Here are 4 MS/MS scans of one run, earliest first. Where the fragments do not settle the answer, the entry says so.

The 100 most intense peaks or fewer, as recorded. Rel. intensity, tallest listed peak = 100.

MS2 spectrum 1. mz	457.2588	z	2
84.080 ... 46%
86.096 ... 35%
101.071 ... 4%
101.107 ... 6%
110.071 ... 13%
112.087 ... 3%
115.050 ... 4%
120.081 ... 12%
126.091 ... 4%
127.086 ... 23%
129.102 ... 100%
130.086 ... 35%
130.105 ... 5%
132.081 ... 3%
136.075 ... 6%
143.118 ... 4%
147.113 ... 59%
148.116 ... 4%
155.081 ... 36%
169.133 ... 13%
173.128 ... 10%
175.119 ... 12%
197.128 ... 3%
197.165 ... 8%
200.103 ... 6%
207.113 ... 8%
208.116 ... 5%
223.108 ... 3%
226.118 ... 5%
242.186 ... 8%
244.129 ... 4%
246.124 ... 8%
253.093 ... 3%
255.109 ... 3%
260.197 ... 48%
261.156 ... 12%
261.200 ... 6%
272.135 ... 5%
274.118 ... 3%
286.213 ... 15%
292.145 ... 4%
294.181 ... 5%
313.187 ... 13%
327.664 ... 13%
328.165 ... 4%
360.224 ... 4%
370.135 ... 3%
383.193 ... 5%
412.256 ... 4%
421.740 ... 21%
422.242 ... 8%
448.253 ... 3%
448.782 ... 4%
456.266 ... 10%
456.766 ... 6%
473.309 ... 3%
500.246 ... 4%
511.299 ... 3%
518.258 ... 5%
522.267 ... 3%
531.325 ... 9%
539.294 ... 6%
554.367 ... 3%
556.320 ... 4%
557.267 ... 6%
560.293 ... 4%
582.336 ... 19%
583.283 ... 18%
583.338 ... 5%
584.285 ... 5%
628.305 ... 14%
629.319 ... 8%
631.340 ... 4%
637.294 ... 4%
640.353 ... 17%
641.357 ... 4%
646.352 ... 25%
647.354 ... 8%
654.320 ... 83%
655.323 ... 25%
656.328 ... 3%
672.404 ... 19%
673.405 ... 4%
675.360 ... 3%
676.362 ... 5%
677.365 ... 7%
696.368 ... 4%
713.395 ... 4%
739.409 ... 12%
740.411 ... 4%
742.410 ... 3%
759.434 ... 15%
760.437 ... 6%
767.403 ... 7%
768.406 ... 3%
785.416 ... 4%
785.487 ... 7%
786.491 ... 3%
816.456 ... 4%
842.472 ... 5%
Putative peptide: [Delta:H(2)C(2)]-AGIDRDLK
Probability: 0.70
Lower-ranked matches: -
Annotation: y1 +K = 147.113, y2 +L = 260.197, y4 +RD = 531.325, y5 +D = 646.352, y6 +I = 759.434, y7 +G = 816.456, b2 +[Delta:H(2)C(2)]-AG = 155.081, b4 +ID = 383.193, b5 +R = 539.294, b6 +D = 654.320, b6(2+) = 327.664, b7 +L = 767.403, y1-H2O = 129.102, y1-NH3 = 130.086, y2-H2O = 242.186, y5-NH3 = 629.319, y6-NH3 = 742.410, b5-NH3 = 522.267, b6-NH3 = 637.294, a2 = 127.086, a5 = 511.299, a7 = 739.409, precursor-H2O(2+) = 448.253, internal DR = 272.135, internal IDRD = 500.246, Imm-K-NH3 = 84.080, Imm-L/I = 86.096, Imm-K = 101.107, Imm-R-NH3 = 112.087, y1-H2O isotope = 130.105, y1 isotope = 148.116, y2 isotope = 261.200, b6(2+) isotope = 328.165, y5 isotope = 647.354, b6 isotope = 655.323, b6 2nd isotope = 656.328, a7 isotope = 740.411, y6 isotope = 760.437, b7 isotope = 768.406

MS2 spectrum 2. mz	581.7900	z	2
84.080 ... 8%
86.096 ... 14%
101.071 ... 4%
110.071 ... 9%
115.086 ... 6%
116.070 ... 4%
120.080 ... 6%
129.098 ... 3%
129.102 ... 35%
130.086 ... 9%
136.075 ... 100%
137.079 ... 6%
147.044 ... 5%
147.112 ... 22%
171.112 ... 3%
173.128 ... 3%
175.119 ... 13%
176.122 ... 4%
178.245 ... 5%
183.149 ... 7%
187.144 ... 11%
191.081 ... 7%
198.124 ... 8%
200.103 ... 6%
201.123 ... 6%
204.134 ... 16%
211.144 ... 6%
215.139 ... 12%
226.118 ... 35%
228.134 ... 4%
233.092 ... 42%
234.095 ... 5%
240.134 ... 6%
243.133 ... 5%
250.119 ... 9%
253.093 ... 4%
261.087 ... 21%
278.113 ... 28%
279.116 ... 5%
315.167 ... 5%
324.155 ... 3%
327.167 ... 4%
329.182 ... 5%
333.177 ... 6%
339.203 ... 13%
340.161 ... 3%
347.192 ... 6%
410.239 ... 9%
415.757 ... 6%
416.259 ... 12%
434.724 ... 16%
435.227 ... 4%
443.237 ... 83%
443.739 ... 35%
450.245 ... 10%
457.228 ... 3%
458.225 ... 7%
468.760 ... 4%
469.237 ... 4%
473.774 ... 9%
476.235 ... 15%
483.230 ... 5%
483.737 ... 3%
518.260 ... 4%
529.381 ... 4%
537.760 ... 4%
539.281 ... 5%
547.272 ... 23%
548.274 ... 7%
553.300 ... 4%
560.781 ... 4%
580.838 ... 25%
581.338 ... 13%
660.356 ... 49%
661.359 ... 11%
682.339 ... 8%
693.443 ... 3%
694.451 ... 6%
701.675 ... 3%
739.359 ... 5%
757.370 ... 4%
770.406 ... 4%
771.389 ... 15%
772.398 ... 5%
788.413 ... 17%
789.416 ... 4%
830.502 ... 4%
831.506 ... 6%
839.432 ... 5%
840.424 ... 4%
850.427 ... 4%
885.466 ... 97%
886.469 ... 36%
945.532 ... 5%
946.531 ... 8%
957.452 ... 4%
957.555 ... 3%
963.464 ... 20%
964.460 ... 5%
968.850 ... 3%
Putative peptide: YNPQLAEE[Methyl]GK
Probability: 0.50
Lower-ranked matches: YNPQLAE[Methyl]EGK, probability 0.40
Annotation for the first candidate: y1 +K = 147.112, y2 +G = 204.134, y3 +E[Methyl] = 347.192, y4 +E = 476.235, y5 +A = 547.272, y6 +L = 660.356, y7 +Q = 788.413, y8 +P = 885.466, y8(2+) = 443.237, b2 +YN = 278.113, y1-H2O = 129.102, y1-NH3 = 130.086, y3-H2O = 329.182, y4-H2O = 458.225, y7-H2O = 770.406, y7-NH3 = 771.389, y8-NH3(2+) = 434.724, b2-NH3 = 261.087, a2 = 250.119, internal PQ-CO = 198.124, internal PQ = 226.118, internal PQL = 339.203, internal NPQ = 340.161, internal PQLA = 410.239, internal LAEE[Methyl] = 457.228, internal PQLAE = 539.281, internal PQLAEE[Methyl] = 682.339, Imm-K-NH3 = 84.080, Imm-L/I = 86.096, Imm-Q = 101.071, Imm-Y = 136.075, Imm-Y isotope = 137.079, b2 isotope = 279.116, y8-NH3(2+) isotope = 435.227, y8(2+) isotope = 443.739, y5 isotope = 548.274, y6 isotope = 661.359, y7-NH3 isotope = 772.398, y7 isotope = 789.416, y8 isotope = 886.469

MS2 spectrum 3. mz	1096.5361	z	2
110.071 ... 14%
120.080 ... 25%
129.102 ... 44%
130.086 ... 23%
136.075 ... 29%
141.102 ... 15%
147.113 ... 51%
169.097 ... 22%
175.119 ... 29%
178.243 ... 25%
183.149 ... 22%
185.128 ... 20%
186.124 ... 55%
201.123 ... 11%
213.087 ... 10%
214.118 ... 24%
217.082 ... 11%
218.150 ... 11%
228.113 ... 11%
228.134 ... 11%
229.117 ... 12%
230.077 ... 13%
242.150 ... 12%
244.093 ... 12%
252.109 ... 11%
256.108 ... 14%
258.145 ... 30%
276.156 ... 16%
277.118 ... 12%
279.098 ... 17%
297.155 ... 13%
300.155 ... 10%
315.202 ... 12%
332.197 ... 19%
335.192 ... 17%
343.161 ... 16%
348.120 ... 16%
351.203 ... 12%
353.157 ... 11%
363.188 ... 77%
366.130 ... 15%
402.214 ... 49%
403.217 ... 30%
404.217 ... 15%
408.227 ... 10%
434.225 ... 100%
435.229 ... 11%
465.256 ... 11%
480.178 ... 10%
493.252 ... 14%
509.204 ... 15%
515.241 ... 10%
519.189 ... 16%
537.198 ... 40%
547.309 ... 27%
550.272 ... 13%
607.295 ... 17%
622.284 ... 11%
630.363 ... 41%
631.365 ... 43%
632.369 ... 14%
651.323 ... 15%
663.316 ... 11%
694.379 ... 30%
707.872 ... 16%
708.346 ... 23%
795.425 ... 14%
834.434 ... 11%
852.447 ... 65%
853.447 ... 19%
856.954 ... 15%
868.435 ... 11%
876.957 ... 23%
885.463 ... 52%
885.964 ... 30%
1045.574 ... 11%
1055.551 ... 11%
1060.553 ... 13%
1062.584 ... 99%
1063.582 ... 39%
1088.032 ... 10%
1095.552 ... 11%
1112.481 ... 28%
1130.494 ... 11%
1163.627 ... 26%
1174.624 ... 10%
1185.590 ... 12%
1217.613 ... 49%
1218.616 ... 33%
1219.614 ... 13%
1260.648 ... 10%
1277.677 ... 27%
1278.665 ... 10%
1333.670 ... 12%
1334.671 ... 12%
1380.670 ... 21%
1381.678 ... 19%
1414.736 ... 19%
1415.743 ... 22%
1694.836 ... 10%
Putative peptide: IGTC[Trioxidation]GGLQHNTPIGTFIASEK
Probability: 0.80
Lower-ranked matches: -
Annotation: y1 +K = 147.113, y2 +E = 276.156, y3 +S = 363.188, y4 +A = 434.225, y5 +I = 547.309, y6 +F = 694.379, y7 +T = 795.425, y8 +G = 852.447, y10 +PI = 1062.584, y11 +T = 1163.627, y12 +N = 1277.677, y13 +H = 1414.736, y13(2+) = 707.872, y16(2+) +GLQ = 856.954, y17(2+) +G = 885.463, b5 = 480.178, b6 +G = 537.198, b11 = 1130.494, y1-H2O = 129.102, y1-NH3 = 130.086, y2-H2O = 258.145, y8-H2O = 834.434, y12-NH3 = 1260.648, y17-NH3(2+) = 876.957, b6-H2O = 519.189, b11-H2O = 1112.481, a6 = 509.204, internal IA = 185.128, internal SE = 217.082, internal GGL = 228.134, internal LQ = 242.150, internal HN = 252.109, internal FIA = 332.197, internal HNT = 353.157, internal LQHN = 493.252, Imm-H = 110.071, Imm-F = 120.080, y4 isotope = 435.229, y8 isotope = 853.447, y17(2+) isotope = 885.964, y10 isotope = 1063.582, y13 isotope = 1415.743

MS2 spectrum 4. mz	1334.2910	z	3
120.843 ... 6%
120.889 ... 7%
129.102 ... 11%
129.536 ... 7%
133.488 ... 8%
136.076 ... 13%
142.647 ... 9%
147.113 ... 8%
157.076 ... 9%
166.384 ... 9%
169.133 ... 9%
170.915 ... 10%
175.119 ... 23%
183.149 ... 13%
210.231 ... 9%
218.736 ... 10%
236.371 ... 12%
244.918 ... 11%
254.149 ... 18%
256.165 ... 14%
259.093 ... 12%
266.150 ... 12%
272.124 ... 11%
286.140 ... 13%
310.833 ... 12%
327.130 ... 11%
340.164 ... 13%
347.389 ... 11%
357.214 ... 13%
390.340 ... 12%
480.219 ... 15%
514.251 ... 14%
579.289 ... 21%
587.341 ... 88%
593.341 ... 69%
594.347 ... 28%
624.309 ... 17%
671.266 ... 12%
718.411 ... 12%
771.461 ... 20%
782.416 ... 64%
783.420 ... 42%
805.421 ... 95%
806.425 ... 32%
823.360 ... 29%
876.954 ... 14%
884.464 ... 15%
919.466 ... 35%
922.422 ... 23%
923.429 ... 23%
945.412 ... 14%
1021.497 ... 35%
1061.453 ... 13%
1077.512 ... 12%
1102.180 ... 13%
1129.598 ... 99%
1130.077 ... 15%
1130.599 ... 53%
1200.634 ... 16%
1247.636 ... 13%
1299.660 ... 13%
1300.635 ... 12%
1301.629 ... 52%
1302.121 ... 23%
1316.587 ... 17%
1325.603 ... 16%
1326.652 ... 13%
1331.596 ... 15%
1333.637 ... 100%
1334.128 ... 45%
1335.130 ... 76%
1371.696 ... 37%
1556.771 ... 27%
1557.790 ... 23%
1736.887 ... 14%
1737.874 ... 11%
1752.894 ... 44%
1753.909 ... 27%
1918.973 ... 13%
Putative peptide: VDLDNEHVVYM[Oxidation]TAEEEEDLPVGQGNAPLNPDGTFIR picked at isotope +1
Probability: 0.90
Lower-ranked matches: -
Explained intensity: 43%
Bond coverage: 13 of 35
Order not fixed by the main ion series: V1-H7, Y10-M11, T12-L19, P20-V21, G22-Q23, G24-N25, P27-L28, P30-D31, G32-I35
Annotation: y1 +R = 175.119, y5 = 593.341, y7 +PD = 805.421, y8 +N = 919.466, y10 +PL = 1129.598, y11 +A = 1200.634, y13 +GN = 1371.696, y15 +GQ = 1556.771, y17 +PV = 1752.894, y17(2+) = 876.954, b7 = 823.360, b8 +V = 922.422, b9 +V = 1021.497, b11 +YM[Oxidation] = 1331.596, internal PVG = 254.149, internal EE = 259.093, internal NPD = 327.130, internal GNAP = 340.164, internal NEHV = 480.219, Imm-Y = 136.076, y5 isotope = 594.347, y7 isotope = 806.425, b8 isotope = 923.429, y10 isotope = 1130.599, y17 isotope = 1753.909

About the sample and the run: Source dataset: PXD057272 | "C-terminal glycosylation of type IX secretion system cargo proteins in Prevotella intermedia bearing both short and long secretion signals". The sample originates from Prevotella intermedia ATCC 25611 = DSM 20706. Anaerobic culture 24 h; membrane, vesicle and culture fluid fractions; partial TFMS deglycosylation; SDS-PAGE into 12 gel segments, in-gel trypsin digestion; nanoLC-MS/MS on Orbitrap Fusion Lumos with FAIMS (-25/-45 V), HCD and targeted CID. Experimental condition: strain: ATCC 25611; medium: brain-heart infusion and tryptic soy broth with hemin, vitamin K and cysteine; time: 24 h growth. The proteins were cleaved with trypsin. What were the spectra measured on? Orbitrap Fusion Lumos.